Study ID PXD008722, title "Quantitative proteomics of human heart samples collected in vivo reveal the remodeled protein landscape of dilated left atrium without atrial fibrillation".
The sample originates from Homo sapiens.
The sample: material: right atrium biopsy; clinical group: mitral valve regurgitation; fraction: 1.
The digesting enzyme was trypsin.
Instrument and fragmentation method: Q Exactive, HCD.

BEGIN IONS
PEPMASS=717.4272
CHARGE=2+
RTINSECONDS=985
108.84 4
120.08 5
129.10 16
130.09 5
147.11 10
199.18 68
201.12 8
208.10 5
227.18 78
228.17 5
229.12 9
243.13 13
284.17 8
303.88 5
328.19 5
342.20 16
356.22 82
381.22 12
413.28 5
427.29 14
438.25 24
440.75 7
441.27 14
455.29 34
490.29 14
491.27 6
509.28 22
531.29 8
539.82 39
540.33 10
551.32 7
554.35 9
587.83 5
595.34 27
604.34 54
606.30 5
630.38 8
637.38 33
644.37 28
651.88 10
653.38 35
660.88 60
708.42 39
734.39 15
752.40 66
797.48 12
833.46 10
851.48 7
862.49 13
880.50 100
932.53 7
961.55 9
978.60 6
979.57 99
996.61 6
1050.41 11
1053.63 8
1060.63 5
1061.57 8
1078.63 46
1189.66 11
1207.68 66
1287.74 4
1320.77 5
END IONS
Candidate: ILEVVKDKAGPHK (confidence 99%)
Mass error: -0.2 ppm; Explained intensity: 89%; Bond coverage: 12 of 12; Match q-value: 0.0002; Protein's organism: Homo sapiens; Observed mass: 1432.840 Da; Order taken from the database: none
Labelled peaks: [(129.10, "y1-H2O"), (130.09, "y1-NH3"), (147.11, "y1"), (199.18, "a2"), (201.12, "internal EV-CO"), (227.18, "b2"), (228.17, "internal VK"), (229.12, "internal EV"), (243.13, "internal LE"), (284.17, "y2"), (328.19, "internal EVV"), (342.20, "internal LEV"), (356.22, "b3"), (381.22, "y3"), (427.29, "a4"), (438.25, "y4"), (440.75, "y8++"), (441.27, "internal LEVV"), (455.29, "b4"), (490.29, "y9++"), (509.28, "y5"), (539.82, "y10++"), (554.35, "b5"), (595.34, "y11-H2O++"), (604.34, "y11++"), (637.38, "y6"), (644.37, "b12++"), (651.88, "y12-H2O++"), (660.88, "y12++"), (708.42, "precursor-H2O++"), (734.39, "y7-H2O"), (752.40, "y7"), (797.48, "b7"), (862.49, "y8-H2O"), (880.50, "y8"), (961.55, "y9-H2O"), (978.60, "b9-H2O"), (979.57, "y9"), (996.61, "b9"), (1053.63, "b10"), (1060.63, "y10-H2O"), (1078.63, "y10"), (1189.66, "y11-H2O"), (1207.68, "y11"), (1287.74, "b12"), (1320.77, "y12")]